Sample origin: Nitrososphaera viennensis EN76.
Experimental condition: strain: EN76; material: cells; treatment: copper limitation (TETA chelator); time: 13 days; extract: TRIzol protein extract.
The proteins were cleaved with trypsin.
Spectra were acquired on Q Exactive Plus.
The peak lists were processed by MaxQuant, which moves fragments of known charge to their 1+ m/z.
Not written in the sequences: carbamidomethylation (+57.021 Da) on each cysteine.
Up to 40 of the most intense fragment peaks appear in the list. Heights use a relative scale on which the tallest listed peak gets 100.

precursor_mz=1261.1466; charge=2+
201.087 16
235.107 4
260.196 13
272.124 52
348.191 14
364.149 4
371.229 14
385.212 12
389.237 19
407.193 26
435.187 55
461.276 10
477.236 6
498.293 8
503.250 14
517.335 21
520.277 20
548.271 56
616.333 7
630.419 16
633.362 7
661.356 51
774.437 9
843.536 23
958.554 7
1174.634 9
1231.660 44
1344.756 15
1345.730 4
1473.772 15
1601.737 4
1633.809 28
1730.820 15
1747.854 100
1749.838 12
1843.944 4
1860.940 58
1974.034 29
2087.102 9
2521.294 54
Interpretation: AEAYILINCELGSEDNVIKELK [almost certain]
Mods: only the fixed ones | Molecular formula: C110H181N27O38S | Error: +0.2 ppm | Cleavages seen: 16 of 21 | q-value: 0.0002 | From protein: Putative transcriptional regulator, AsnC family (NVIE_006070, A0A060HHJ3) | Order not fixed by the main ion series: A1-E2, E10-L11, S13-E14, N16-V17, L21-K22
Explained peaks:
- y(15), 1747.854
- y(16), 1860.940
- b(5), 548.271
- b(4), 435.187
- precursor, 2521.294
- b(3), 272.124
- b(6), 661.356
- y(11), 1231.660
- y(17), 1974.034
- y(14), 1633.809
- a(4), 407.193
- y(7), 843.536
- y(4), 517.335
- a(5), 520.277
- y(3), 389.237
- b(2), 201.087
- y(5), 630.419
- y(13), 1473.772
- y(15)-NH3, 1730.820
- y(3)-H2O, 371.229
- internal AYI, 348.191
- y(2), 260.196
- internal AYIL, 461.276
- b(7), 774.437
- y(10), 1174.634
- y(18), 2087.102
- y(11)(2+), 616.333
- a(6), 633.362
- y(8), 958.554
- internal EAYI, 477.236
- internal EAY, 364.149
- internal AY, 235.107